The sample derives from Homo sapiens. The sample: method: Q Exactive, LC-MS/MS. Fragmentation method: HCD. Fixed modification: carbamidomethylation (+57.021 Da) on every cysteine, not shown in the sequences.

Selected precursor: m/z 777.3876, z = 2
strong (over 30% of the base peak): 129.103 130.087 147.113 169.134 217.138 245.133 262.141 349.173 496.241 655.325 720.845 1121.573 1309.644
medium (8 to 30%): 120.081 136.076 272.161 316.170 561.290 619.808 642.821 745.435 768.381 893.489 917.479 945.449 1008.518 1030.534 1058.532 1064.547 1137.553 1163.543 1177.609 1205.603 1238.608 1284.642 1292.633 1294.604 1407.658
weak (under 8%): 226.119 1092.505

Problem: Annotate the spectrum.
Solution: 147.113 -> y_1+ +K, 262.141 -> y_2+ +D, 349.173 -> y_3+ +S, 496.241 -> y_4+ +F, 893.489 -> y_7+ +RQL, 1008.518 -> y_8+ +D, 1137.553 -> y_9+ +E, 1238.608 -> y_10+ +T, 619.808 -> y_10++, 1309.644 -> y_11+ +A, 655.325 -> y_11++, 720.845 -> y_12++ +M, 245.133 -> b_2+ +IM, 316.170 -> b_3+ +A, 945.449 -> b_8+, 1058.532 -> b_9+ +L, 1205.603 -> b_10+ +F, 1292.633 -> b_11+ +S, 1407.658 -> b_12+ +D, 129.103 -> y_1-H2O+, 130.087 -> y_1-NH3+, 217.138 -> a_2+, 1030.534 -> a_9+, 1177.609 -> a_10+, 768.381 -> precursor-H2O++, 120.081 -> imm(F)

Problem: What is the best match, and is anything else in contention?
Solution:
* IMATEDRQLFSDK [confident, 99%]

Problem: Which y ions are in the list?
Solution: y1, y2, y3, y4, y7, y8, y9, y10, y11 and y12.

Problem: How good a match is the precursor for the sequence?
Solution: The theoretical m/z is 777.3850, which gives an error of +3.3 ppm.